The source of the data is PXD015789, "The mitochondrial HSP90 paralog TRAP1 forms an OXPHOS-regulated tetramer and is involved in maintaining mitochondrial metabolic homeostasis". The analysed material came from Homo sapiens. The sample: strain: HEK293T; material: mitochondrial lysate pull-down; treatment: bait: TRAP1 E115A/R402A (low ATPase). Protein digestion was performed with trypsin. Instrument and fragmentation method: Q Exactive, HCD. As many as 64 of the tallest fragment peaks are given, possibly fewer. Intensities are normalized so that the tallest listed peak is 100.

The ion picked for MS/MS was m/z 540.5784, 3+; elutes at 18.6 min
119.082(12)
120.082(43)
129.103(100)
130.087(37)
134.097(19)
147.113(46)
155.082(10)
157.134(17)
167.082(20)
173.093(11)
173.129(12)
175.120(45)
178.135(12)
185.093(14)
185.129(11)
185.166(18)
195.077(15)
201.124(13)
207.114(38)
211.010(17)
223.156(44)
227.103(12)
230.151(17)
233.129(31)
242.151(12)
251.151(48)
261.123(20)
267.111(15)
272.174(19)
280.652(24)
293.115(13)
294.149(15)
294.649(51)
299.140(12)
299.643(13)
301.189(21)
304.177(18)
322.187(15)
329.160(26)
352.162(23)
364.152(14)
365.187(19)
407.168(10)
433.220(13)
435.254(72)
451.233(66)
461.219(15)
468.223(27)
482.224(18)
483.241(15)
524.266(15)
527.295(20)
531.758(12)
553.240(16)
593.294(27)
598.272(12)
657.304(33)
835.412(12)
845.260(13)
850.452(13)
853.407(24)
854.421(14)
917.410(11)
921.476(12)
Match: HLAEHS[+27.9949]PYYEAM[+15.9949]K, probability 90%
Modified residues: formylation on S6 and oxidation on M12
Elemental formula: C72H102N18O23S
Matched intensity: 43%
Bond coverage: 9 of 12
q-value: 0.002
Protein: Heat shock protein 75 kDa, mitochondrial (TRAP1, Q12931)
Observed mass: 1618.713 Da
Stretches of unproven order: H1-L2, P7-Y8, Y9-E10
Peak annotations:
ion	m/z
y1	147.11
y2	294.15
y3	365.19
y7	917.41
b2	251.15
b3	322.19
b4	451.23
b5++	294.65
b6++	352.16
b8++	482.22
y1-H2O	129.10
y1-NH3	130.09
y2-CH4SO	230.15
y3-CH4SO	301.19
y5-CH4SO	593.29
y7-CH4SO	853.41
b3-H2O	304.18
b4-H2O	433.22
a2	223.16
internal YEA	364.15